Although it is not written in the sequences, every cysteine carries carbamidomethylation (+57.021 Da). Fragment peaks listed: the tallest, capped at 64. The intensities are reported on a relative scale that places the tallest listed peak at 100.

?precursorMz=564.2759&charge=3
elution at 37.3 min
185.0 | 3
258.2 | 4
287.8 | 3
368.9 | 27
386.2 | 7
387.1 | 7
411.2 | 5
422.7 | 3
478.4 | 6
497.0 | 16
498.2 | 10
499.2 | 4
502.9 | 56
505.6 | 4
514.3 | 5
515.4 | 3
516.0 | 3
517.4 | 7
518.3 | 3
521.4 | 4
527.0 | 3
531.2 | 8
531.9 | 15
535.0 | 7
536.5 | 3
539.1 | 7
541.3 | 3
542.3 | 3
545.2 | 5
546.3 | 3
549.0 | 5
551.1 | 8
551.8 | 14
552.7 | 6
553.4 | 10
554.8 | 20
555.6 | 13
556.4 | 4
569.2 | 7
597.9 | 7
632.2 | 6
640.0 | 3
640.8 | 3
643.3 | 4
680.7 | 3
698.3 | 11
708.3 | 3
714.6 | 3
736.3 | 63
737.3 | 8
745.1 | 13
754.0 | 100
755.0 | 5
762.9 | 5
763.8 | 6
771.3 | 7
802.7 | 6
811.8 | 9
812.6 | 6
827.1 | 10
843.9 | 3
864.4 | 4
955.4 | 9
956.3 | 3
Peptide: ALPESAEEQPSLYEK, probability 0.99
PTMs: none | Monoisotopic mass: 1689.8097 Da | Mass error: -2.3 ppm | Share of listed intensity explained: 41% | Bonds covered: 6 of 14 | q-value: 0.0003 | Measured neutral mass: 1689.806 Da | Residues whose order the peaks leave open: A1-L2, P3-E4, S5-A6, P10-K15
Annotation:
185.0 | 3 b2
258.2 | 4 n/a
287.8 | 3 n/a
368.9 | 27 y6(2+)
386.2 | 7 n/a
387.1 | 7 n/a
411.2 | 5 b4
422.7 | 3 n/a
478.4 | 6 n/a
497.0 | 16 y8(2+)
498.2 | 10 n/a
499.2 | 4 n/a
502.9 | 56 n/a
505.6 | 4 n/a
514.3 | 5 n/a
515.4 | 3 n/a
516.0 | 3 n/a
517.4 | 7 n/a
518.3 | 3 n/a
521.4 | 4 n/a
527.0 | 3 n/a
531.2 | 8 n/a
531.9 | 15 n/a
535.0 | 7 n/a
536.5 | 3 n/a
539.1 | 7 n/a
541.3 | 3 n/a
542.3 | 3 n/a
545.2 | 5 n/a
546.3 | 3 n/a
549.0 | 5 n/a
551.1 | 8 n/a
551.8 | 14 n/a
552.7 | 6 n/a
553.4 | 10 n/a
554.8 | 20 n/a
555.6 | 13 n/a
556.4 | 4 n/a
569.2 | 7 b6
597.9 | 7 n/a
632.2 | 6 n/a
640.0 | 3 n/a
640.8 | 3 n/a
643.3 | 4 n/a
680.7 | 3 n/a
698.3 | 11 b7
708.3 | 3 n/a
714.6 | 3 n/a
736.3 | 63 y6
737.3 | 8 y6 13C
745.1 | 13 n/a
754.0 | 100 y13(2+)
755.0 | 5 n/a
762.9 | 5 n/a
763.8 | 6 n/a
771.3 | 7 n/a
802.7 | 6 n/a
811.8 | 9 n/a
812.6 | 6 n/a
827.1 | 10 n/a
843.9 | 3 n/a
864.4 | 4 y7
955.4 | 9 b9
956.3 | 3 b9 13C

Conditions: The specimen is from Mus musculus. Sample conditions: run type: fraction series; material: testis; extract: phosphopeptides, SCX-IMAC enrichment; fraction: 6. Enzyme used for proteolysis: trypsin. MS instrument: LTQ Orbitrap | fragmentation: CID. Fragment m/z values are accurate only to about 0.5.